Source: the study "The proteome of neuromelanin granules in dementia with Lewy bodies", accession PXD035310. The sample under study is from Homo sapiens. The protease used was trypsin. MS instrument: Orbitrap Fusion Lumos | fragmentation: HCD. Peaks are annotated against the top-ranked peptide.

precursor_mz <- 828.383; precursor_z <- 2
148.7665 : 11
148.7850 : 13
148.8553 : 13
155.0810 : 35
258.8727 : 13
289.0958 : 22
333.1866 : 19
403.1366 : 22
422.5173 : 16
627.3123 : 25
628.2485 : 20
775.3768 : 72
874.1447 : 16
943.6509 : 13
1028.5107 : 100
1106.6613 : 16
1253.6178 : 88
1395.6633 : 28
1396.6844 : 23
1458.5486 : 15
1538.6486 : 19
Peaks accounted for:
* 333.1866 = y3 +SAR
* 1028.5107 = y10
* 1253.6178 = y12 +PQ
* 627.3123 = y12^2
* 289.0958 = b2 +(+57.02)-AC(+57.02)
* 403.1366 = b3 +N
* 628.2485 = b5 +PQ
Candidate peptides:
#1 (+57.02)-AC(+57.02)NPQPNGENAISAR [40%]
Precursor neutral mass: 1654.751 Da